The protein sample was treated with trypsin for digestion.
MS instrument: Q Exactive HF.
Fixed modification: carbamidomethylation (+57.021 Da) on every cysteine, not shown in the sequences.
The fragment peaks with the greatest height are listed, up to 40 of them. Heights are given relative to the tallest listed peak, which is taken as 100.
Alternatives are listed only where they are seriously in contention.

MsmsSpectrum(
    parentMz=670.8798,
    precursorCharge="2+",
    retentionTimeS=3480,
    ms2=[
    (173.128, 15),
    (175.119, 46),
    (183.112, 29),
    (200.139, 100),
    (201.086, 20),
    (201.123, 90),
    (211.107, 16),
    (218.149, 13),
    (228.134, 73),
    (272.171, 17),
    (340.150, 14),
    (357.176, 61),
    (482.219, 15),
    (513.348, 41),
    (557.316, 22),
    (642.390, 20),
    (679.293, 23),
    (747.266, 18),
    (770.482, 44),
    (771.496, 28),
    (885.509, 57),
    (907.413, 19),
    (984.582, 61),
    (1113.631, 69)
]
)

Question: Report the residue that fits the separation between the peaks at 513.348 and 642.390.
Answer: The match is glutamate (E): gap 129.042, residue mass 129.043.

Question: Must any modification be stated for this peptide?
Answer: No, none to report.

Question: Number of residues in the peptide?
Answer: Its length is 11 residues.

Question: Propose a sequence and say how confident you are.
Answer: NLEVDKEIKPR - high

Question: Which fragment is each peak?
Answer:
175.119 y1
200.139 a2
211.107 b2-NH3
228.134 b2
272.171 y2
340.150 b3-NH3
357.176 b3
513.348 y4
557.316 y9 2+
642.390 y5
770.482 y6
885.509 y7
984.582 y8
1113.631 y9

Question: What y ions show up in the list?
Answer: y1, y2, y4, y5, y6, y7, y8 and y9.